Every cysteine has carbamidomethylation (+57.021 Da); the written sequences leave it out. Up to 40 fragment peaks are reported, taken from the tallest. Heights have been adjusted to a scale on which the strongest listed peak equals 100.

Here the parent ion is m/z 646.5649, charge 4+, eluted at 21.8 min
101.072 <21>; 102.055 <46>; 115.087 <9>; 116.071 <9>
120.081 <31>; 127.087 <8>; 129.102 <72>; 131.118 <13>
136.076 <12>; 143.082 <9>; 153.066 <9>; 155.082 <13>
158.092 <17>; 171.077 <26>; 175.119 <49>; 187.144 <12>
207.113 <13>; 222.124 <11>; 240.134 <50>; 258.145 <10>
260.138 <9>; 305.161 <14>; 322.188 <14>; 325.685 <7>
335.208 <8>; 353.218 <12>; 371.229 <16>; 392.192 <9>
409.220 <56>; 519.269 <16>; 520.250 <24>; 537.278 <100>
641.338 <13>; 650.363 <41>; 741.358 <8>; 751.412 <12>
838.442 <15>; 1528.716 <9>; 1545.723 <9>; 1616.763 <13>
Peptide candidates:
- EKLQEEM(ox)VQREEAESTLQSFR, probability 0.99
Modified residues: oxidation on M7
Precursor error: +0.9 ppm
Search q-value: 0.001
Species: Equus caballus
Order taken from the database: E1-K2, Q4-E12
Ions assigned: [(175.119, "y1+"), (322.188, "y2+"), (409.220, "y3+"), (537.278, "y4+"), (650.363, "y5+"), (325.685, "y5++"), (751.412, "y6+"), (838.442, "y7+"), (258.145, "b2+"), (371.229, "b3+"), (1545.723, "b12+"), (1616.763, "b13+"), (158.092, "y1-NH3+"), (305.161, "y2-NH3+"), (392.192, "y3-NH3+"), (519.269, "y4-H2O+"), (520.250, "y4-NH3+"), (260.138, "y4-H2O++"), (240.134, "b2-H2O+"), (353.218, "b3-H2O+"), (102.055, "a1+"), (101.072, "Imm-Q"), (120.081, "Imm-F")]

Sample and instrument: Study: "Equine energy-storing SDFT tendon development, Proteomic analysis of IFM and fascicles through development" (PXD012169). The sample was obtained from Equus caballus. Conditions of this sample: material: superficial digital flexor tendon interfascicular matrix; time: 1-2 years. Proteins were subjected to digestion with trypsin. Mass spectrometer: Q Exactive.